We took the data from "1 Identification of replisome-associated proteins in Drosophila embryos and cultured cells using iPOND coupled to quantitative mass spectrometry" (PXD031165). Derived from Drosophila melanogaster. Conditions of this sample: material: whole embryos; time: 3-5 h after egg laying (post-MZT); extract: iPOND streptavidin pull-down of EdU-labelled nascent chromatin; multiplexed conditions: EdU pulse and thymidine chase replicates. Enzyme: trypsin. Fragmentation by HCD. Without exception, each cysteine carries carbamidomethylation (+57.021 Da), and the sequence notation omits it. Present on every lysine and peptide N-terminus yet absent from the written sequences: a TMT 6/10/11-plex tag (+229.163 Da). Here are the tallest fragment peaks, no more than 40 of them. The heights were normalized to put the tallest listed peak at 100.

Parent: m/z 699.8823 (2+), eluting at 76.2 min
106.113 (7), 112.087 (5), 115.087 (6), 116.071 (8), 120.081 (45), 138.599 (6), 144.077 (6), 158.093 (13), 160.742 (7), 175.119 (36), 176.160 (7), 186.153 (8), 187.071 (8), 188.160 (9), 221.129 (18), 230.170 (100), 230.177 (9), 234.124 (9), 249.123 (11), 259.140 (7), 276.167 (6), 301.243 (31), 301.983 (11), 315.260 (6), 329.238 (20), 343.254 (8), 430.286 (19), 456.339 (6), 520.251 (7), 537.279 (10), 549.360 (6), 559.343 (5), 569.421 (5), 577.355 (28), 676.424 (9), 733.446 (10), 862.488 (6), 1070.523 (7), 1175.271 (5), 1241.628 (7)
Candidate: VTFVGENFTR [0.99]
Modified residues: only the fixed ones; Molecular formula: C61[13C]4H100N15[15N]O18; Calculated mass: 1397.7506 Da; Share of listed intensity explained: 76%; Bonds covered: 8 of 9; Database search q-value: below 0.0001; Protein: Ribosome biogenesis protein NSA2 homolog (Ip259, O76994); Position in protein: 152-161; Precursor neutral mass: 1397.750 Da; Order taken from the database: N7-F8
Matched peaks: 112.087 imm R-NH3; 120.081 imm F; 158.093 y1-NH3+; 175.119 y1+; 187.071 GE internal; 221.129 TF-CO internal; 230.170 intact tag; 249.123 TF internal; 259.140 y2-NH3+; 276.167 y2+; 301.243 a1+; 329.238 b1+; 430.286 b2+; 520.251 y4-NH3+; 537.279 y4+; 549.360 a3+; 559.343 b3-H2O+; 577.355 b3+; 676.424 b4+; 733.446 b5+; 862.488 b6+; 1070.523 y9+